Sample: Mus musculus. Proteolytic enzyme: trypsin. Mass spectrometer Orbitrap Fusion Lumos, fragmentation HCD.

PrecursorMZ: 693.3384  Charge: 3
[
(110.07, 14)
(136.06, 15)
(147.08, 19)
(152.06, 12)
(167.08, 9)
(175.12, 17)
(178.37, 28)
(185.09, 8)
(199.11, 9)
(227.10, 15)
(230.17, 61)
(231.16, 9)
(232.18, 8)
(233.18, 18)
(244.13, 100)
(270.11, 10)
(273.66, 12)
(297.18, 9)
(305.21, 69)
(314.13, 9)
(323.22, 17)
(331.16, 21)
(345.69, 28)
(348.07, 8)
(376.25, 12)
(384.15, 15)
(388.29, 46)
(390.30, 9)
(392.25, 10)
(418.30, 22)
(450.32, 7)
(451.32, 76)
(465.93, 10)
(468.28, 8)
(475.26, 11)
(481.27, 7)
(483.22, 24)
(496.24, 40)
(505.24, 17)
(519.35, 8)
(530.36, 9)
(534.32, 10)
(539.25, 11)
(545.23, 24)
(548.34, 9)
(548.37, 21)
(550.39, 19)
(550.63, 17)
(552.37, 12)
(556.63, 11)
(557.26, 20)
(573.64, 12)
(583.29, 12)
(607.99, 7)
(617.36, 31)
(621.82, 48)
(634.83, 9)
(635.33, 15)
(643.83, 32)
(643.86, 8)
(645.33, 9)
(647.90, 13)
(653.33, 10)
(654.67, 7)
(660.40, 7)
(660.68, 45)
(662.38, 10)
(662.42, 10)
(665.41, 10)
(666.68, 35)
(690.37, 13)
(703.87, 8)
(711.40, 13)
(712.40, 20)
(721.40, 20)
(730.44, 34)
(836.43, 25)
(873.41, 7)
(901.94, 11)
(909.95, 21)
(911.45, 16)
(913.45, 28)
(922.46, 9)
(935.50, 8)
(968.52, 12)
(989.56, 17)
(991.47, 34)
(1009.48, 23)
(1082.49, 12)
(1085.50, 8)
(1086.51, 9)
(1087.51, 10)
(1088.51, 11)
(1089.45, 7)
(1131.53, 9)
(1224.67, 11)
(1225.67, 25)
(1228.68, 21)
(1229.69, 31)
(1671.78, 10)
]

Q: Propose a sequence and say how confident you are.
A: [+304.2071]-RC[+57.0215]S[+79.9663]WDK[+304.2071]PESPQ
Confidence: 99%

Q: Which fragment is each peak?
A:
- 147.08: y1
- 227.10: y2-17
- 231.16: b1^2
- 244.13: y2
- 305.21: whole tag
- 314.13: y3-17
- 331.16: y3
- 345.69: b3-98^2
- 496.24: b5-98^2
- 539.25: y5-18
- 545.23: b5^2
- 557.26: y5
- 660.68: precursor-98^3
- 690.37: b3-98
- 712.40: b6-98^2
- 989.56: y6
- 991.47: b5-98
- 1089.45: b5

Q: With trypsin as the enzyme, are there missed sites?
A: Yes, 1: after R1.

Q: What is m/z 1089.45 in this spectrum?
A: Peak at m/z 1089.45, assigned b5: the first 5 residues (RCSWD), charge 1+.

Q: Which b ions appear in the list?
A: b1 and b5.